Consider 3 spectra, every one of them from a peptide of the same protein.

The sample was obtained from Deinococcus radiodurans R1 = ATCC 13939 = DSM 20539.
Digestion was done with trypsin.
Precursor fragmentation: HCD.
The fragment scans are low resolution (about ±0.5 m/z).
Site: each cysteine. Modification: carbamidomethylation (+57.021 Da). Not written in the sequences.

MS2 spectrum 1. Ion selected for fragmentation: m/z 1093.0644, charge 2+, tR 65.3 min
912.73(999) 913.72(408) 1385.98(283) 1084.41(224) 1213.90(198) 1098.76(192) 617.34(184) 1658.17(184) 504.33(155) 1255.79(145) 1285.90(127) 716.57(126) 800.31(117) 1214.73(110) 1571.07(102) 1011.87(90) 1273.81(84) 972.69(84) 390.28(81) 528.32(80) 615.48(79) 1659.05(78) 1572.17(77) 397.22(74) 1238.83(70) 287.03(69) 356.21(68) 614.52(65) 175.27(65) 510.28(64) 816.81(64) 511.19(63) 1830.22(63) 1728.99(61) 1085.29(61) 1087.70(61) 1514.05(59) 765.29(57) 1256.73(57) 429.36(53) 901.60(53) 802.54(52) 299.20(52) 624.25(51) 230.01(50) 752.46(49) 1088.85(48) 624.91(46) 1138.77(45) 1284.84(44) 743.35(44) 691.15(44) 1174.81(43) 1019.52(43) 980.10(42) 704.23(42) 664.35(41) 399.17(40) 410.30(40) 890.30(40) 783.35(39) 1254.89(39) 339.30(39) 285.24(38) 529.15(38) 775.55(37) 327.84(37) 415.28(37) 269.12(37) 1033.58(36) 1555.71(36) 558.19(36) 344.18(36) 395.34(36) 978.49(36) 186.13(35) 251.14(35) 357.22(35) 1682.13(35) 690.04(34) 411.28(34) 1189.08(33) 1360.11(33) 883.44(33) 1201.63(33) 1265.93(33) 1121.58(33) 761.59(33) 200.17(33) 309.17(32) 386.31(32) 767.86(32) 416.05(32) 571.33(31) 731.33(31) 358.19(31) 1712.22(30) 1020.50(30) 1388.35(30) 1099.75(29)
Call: LGGQTASGQTADSVPVVLNASGR 99%
Annotated peaks:
mz,ion
175.27,y1
390.28,y4
504.33,y5
617.34,y6
716.57,y7
912.73,y9
1011.87,y10
1098.76,y11
1213.90,y12
1284.84,y13
1385.98,y14
1514.05,y15
1571.07,y16
1658.17,y17
1728.99,y18
1830.22,y19
528.32,b6
615.48,b7
800.31,b9
901.60,b10
972.69,b11
1087.70,b12
1174.81,b13
1273.81,b14
1682.13,b18
339.30,b4-NH3
1255.79,b14-H2O
200.17,a3
429.36,a5
1084.41,parent-H2O^2+
529.15,b6 M+1
913.72,y9 M+1
1088.85,b12 M+1
1099.75,y11 M+1
1214.73,y12 M+1
1572.17,y16 M+1
1659.05,y17 M+1

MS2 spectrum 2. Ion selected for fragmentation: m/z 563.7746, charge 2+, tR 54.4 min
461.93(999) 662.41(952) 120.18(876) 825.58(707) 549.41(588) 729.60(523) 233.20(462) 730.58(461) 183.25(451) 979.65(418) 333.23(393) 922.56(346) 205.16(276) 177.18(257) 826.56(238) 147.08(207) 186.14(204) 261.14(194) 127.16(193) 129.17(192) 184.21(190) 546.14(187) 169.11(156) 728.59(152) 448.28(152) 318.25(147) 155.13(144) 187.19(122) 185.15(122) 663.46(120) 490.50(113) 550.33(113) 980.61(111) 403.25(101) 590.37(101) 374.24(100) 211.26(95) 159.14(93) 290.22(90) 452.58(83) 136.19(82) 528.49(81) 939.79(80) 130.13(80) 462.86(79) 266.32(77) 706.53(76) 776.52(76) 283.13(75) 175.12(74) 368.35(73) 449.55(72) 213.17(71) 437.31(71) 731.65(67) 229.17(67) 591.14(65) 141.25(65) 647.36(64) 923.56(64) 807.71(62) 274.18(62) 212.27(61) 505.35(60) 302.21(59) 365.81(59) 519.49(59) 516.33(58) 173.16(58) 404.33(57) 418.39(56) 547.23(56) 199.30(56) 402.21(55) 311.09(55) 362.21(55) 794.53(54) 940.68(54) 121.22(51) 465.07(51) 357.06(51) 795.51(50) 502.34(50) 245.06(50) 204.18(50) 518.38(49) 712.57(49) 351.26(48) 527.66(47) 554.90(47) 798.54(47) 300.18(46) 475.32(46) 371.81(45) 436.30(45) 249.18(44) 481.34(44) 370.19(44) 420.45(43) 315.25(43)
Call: FGPYLTDGEK 98%
Annotated peaks:
mz,ion
147.08,y1
333.23,y3
448.28,y4
549.41,y5
662.41,y6
825.58,y7
922.56,y8
461.93,y8^2+
979.65,y9
490.50,y9^2+
205.16,b2
302.21,b3
794.53,b7
129.17,y1-H2O
315.25,y3-H2O
776.52,b7-H2O
177.18,a2
274.18,a3
437.31,a4
136.19,immonium Y
550.33,y5 M+1
663.46,y6 M+1
826.56,y7 M+1
923.56,y8 M+1
980.61,y9 M+1

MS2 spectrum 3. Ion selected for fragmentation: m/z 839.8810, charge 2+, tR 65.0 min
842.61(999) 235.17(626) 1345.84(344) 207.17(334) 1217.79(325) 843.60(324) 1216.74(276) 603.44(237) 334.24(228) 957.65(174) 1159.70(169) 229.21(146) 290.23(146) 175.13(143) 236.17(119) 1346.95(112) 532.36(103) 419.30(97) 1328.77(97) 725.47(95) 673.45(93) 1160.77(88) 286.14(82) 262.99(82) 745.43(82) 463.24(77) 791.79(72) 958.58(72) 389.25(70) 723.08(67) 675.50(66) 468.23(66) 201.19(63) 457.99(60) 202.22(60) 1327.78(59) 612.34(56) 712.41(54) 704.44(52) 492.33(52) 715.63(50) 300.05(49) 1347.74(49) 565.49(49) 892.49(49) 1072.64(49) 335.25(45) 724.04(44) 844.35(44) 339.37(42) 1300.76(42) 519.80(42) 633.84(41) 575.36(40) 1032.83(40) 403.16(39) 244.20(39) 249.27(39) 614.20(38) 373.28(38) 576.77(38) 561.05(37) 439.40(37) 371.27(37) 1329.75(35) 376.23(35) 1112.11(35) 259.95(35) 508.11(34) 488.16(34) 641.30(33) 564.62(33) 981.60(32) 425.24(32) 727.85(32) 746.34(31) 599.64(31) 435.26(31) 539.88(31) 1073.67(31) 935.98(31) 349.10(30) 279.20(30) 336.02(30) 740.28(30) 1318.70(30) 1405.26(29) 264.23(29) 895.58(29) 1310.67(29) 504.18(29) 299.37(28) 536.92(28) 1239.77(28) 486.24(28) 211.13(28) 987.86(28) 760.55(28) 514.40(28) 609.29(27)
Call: AYVEGSDDPAAALEDR 99%
Annotated peaks:
mz,ion
175.13,y1
290.23,y2
419.30,y3
532.36,y4
603.44,y5
745.43,y7
842.61,y8
957.65,y9
1072.64,y10
1159.70,y11
1216.74,y12
1345.84,y13
673.45,y13^2+
235.17,b2
334.24,b3
463.24,b4
514.40,y4-H2O
1328.77,y13-NH3
704.44,b7-H2O
207.17,a2
435.26,a4
492.33,a5
746.34,y7 M+1
843.60,y8 M+1
958.58,y9 M+1
1073.67,y10 M+1
1160.77,y11 M+1
1329.75,y13-NH3 M+1
1346.95,y13 M+1

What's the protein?
DNA topoisomerase 1 (topA, Q9RUL0).

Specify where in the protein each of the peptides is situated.
LGGQTASGQTADSVPVVLNASGR (468-490), AYVEGSDDPAAALEDR (500-515), FGPYLTDGEK (861-870).

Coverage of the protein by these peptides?
In residues: 49 of 1021, or 5%.